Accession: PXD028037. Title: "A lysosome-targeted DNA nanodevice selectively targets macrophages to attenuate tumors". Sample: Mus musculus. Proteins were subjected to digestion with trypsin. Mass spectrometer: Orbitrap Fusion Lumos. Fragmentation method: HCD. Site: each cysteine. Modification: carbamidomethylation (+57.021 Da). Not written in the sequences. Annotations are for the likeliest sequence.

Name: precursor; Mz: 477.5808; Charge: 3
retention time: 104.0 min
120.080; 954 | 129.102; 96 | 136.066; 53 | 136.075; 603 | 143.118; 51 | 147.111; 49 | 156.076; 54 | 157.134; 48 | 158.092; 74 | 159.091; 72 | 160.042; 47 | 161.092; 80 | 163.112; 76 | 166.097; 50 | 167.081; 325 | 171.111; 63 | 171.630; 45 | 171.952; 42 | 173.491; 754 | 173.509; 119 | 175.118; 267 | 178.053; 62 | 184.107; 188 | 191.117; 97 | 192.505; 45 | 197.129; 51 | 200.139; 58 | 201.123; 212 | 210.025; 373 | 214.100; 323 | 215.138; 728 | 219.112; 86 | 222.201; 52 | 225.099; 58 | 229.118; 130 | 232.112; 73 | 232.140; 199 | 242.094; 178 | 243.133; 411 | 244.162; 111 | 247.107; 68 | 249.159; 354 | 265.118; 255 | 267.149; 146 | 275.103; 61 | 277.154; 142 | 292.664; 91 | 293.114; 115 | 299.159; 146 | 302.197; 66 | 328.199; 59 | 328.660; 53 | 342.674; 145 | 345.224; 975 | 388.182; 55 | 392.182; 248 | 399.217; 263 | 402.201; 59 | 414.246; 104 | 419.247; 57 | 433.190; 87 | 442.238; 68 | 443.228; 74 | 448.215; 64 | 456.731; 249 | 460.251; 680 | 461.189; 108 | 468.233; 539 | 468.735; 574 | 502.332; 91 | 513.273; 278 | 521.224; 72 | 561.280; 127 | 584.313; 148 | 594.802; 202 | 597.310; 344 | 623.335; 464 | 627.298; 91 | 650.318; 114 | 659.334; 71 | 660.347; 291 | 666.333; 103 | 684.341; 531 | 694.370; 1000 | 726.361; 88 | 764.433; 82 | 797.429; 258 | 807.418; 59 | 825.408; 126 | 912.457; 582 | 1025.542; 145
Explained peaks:
  175.118 y1+
  345.224 y3+
  460.251 y4+
  597.310 y5+
  299.159 y5++
  684.341 y6+
  342.674 y6++
  797.429 y7+
  399.217 y7++
  912.457 y8+
  456.731 y8++
  1025.542 y9+
  513.273 y9++
  594.802 y10++
  659.334 y11++
  243.133 b2+
  158.092 y1-NH3+
  328.199 y3-NH3+
  442.238 y4-H2O+
  443.228 y4-NH3+
  666.333 y6-H2O+
  448.215 y8-NH3++
  650.318 y11-H2O++
  388.182 b3-H2O+
  215.138 a2+
  143.118 int. GL-CO
  171.111 int. GL
  201.123 int. LS
  225.099 int. SH
  229.118 int. LD
  249.159 int. YL-CO
  265.118 int. EY-CO
  275.103 int. EY-H2O
  277.154 int. YL
  293.114 int. EY
  392.182 int. YLD
  521.224 int. EYLD
  136.075 immonium Y
Putative peptide: IEYLDLSHN[Deamidated]GLR - almost certain
Formula: C63H99N17O21
Share of listed intensity explained: 50%
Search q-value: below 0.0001
Protein: Nischarin (Nisch, Q80TM9)
Protein positions: 314-325
Protein's organism: Mus musculus
Neutral mass: 1429.721 Da